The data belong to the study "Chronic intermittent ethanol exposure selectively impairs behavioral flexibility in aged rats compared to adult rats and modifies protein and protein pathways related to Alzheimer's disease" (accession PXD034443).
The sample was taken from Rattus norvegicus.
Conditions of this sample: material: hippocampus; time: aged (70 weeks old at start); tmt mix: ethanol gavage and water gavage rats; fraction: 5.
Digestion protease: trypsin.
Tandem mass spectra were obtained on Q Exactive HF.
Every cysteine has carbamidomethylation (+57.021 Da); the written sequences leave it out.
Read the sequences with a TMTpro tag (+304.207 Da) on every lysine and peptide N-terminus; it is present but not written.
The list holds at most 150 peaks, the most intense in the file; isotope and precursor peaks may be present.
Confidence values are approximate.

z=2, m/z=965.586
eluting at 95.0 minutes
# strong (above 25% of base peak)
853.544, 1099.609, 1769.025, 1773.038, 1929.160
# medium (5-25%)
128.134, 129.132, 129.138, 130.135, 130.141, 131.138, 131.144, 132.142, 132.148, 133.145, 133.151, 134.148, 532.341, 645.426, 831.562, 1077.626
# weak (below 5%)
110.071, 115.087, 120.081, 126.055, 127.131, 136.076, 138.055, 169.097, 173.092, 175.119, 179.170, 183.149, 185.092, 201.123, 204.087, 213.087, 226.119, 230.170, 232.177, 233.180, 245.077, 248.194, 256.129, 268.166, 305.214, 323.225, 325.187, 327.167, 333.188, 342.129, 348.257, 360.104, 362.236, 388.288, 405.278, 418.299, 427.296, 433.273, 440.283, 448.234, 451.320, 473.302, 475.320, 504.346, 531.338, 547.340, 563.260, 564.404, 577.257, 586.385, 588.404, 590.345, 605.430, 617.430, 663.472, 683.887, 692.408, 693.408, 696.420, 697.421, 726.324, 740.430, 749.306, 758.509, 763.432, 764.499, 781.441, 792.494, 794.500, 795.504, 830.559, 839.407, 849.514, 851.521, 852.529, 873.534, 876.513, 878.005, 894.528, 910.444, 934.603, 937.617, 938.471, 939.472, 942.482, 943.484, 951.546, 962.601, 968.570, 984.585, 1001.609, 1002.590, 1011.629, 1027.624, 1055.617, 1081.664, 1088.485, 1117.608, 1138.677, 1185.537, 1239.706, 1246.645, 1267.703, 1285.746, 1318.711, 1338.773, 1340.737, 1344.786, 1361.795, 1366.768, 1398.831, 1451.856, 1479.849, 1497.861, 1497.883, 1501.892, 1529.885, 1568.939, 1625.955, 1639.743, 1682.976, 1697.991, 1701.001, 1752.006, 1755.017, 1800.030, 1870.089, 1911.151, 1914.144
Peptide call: GAVLFGLDPAVIK, carrying a sodium ion in place of a proton (+21.982 Da) at an undetermined site
Certainty: high, 90%
Taxon: Rattus norvegicus
Observed mass: 1929.157 Da
Peak identities: 451.320 y1, 564.404 y2, 663.472 y3, 831.562 y5, 968.570 y6, 1081.664 y7, 1138.677 y8, 1285.746 y9, 1398.831 y10, 1568.939 y12, 362.236 b1, 433.273 b2, 532.341 b3, 645.426 b4, 792.494 b5, 849.514 b6, 962.601 b7, 1099.609 b8, 1267.703 b10, 1366.768 b11, 1479.849 b12, 951.546 y6-NH3, 405.278 a2, 504.346 a3, 617.430 a4, 764.499 a5, 934.603 a7, 1239.706 a10, 1338.773 a11, 1451.856 a12, 268.166 PAV internal, 120.081 F immonium, 305.214 intact tag, 127.131 reporter, 128.134 reporter, 129.132 reporter, 129.138 reporter, 130.135 reporter, 130.141 reporter, 131.138 reporter, 131.144 reporter, 132.142 reporter, 132.148 reporter, 133.145 reporter, 133.151 reporter, 134.148 reporter